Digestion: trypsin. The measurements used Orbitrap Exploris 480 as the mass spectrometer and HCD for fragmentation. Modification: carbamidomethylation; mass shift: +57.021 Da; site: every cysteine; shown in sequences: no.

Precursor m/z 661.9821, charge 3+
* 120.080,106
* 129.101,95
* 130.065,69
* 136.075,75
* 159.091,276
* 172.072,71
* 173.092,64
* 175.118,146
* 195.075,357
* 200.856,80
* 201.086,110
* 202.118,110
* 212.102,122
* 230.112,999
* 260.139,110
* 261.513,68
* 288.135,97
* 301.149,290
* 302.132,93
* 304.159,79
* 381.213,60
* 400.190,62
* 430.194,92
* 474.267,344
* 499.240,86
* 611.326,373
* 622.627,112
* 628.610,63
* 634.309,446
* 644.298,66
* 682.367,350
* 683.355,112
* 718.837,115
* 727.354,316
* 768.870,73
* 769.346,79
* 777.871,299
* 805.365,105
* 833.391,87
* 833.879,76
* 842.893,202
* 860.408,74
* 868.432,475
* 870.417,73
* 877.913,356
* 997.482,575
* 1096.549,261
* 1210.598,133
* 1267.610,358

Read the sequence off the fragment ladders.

The precursor appears at m/z 661.9821 with charge 3+; its neutral mass is 1982.924 Da.

From a start of water plus a proton (19.018), the y ions read from the C-terminal end:
y1 175.118: +156.100 = R
y2 304.159: +129.041 = E
y4 474.267: +170.108 = a gap, perhaps A + V, or G + L/I
y5 611.326: +137.059 = H
y6 682.367: +71.041 = A
y7 868.432: +186.065 = W
y8 997.482: +129.050 = E
y9 1096.549: +99.067 = V
y10 1210.598: +114.049 = N
y11 1267.610: +57.012 = G
Step from the final y ion to the whole peptide (MH+): 716.32 = a gap (residues unknown)

b ions, from the N-terminus, starting at a proton (1.007):
b2 230.112: +229.105 = a gap, perhaps Q + T
b3 301.149: +71.037 = A
b4 430.194: +129.045 = E

Between the cleavages of b 430.194 and y 1267.610, by the precursor mass: 287.14 = a gap, perhaps M + R, or T + W

From these steps alone: {229.105}AE{287.14}GNVEWAH{170.108}ER.

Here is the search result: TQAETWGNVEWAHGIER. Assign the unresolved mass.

TQ weighs 229.106, for the gap of 229.105.
TW weighs 287.127, for the gap of 287.14.
GI weighs 170.106, for the gap of 170.108.
Its calculated mass is 1982.923 Da, and the precursor gives 1982.924.

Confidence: very high
Assignments: 159.091 -> imm W, 172.072 -> int. GN, 173.092 -> int. AE-CO, 175.118 -> y1, 201.086 -> int. AE, 202.118 -> a2, 212.102 -> b2-H2O, 230.112 -> b2, 260.139 -> int. TW-CO, 288.135 -> int. TW, 301.149 -> b3, 302.132 -> int. AET, 304.159 -> y2, 430.194 -> b4, 474.267 -> y4, 499.240 -> y8²⁺, 611.326 -> y5, 634.309 -> y11²⁺, 682.367 -> y6, 718.837 -> y12-NH3²⁺, 727.354 -> y12²⁺, 768.870 -> y13-H2O²⁺, 777.871 -> y13²⁺, 833.391 -> y14-H2O²⁺, 833.879 -> y14-NH3²⁺, 868.432 -> y7, 877.913 -> y15²⁺, 997.482 -> y8, 1096.549 -> y9, 1210.598 -> y10, 1267.610 -> y11